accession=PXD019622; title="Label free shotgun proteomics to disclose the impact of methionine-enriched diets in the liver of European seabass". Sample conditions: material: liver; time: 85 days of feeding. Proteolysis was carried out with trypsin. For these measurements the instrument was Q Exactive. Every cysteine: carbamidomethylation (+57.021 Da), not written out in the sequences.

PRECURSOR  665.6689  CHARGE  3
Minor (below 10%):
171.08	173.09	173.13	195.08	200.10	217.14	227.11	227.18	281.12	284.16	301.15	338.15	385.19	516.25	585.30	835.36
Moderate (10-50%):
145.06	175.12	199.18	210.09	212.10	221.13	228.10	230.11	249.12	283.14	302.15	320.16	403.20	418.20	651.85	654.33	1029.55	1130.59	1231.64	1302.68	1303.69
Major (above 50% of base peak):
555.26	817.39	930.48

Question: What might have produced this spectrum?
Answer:
1. GSTQATFATTVLYVHNER (99%)

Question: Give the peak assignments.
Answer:
  145.06 b2
  173.09 internal AT
  175.12 y1
  200.10 internal QA
  212.10 internal TQ-H2O
  221.13 internal TF-CO
  228.10 b3-H2O
  230.11 internal TQ
  249.12 internal TF
  283.14 internal TQA-H2O
  301.15 internal TQA
  302.15 internal ATF-H2O
  320.16 internal ATF
  418.20 y3
  555.26 y4
  651.85 y11(2+)
  654.33 y5
  817.39 y6
  930.48 y7
  1029.55 y8
  1130.59 y9
  1231.64 y10
  1302.68 y11
  1303.69 y11 isotope

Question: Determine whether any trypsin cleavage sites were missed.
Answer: Zero.